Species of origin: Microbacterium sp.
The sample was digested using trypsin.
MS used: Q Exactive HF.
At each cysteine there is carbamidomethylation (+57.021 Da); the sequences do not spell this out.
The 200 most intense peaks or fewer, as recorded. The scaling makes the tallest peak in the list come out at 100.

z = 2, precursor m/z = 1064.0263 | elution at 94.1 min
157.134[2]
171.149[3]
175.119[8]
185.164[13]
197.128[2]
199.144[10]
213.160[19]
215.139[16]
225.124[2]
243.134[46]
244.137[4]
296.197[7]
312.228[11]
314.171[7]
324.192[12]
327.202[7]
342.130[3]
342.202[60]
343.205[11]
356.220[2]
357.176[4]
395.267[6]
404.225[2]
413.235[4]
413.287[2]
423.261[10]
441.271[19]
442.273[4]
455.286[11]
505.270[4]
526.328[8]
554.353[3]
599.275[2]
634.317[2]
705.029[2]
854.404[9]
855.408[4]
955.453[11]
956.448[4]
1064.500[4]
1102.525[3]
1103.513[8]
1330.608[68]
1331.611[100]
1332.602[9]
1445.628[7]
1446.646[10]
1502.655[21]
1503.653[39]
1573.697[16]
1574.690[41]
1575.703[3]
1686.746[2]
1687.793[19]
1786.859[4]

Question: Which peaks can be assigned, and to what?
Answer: {"175.119": "y1 +R", "404.225": "y4 +TGA", "505.270": "y5 +T", "634.317": "y6 +E", "854.404": "y8 +GY", "955.453": "y9 +T", "1102.525": "y10 +F", "1330.608": "y12 +PM", "1445.628": "y13 +D", "1502.655": "y14 +G", "1573.697": "y15 +A", "243.134": "b2 +EL", "342.202": "b3 +V", "441.271": "b4 +V", "554.353": "b5 +L", "225.124": "b2-H2O", "324.192": "b3-H2O", "423.261": "b4-H2O", "215.139": "a2", "171.149": "internal-VV-CO", "185.164": "internal-LV-CO", "199.144": "internal-VV", "213.160": "internal-LV", "312.228": "internal-LVV", "357.176": "internal-LAGD", "244.137": "b2+i", "343.205": "b3+i", "442.273": "b4+i", "855.408": "y8+i", "956.448": "y9+i", "1331.611": "y12+i"}

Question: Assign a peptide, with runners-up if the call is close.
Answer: ELVVLAGDPMFTGYETTGAR
Assignment confidence: very high
Alternative assignments: none

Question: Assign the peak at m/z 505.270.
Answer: That's y5 at m/z 505.270, in other words the last 5 residues (TTGAR), charge 1+.

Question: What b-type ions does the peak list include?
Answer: b2, b3, b4 and b5.

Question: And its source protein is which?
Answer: Fumarylacetoacetate hydrolase family protein (NMQ05_10020, A0ACD4B1T4, Microbacterium maritypicum), residues 21 to 40 (shared; other genes: 1).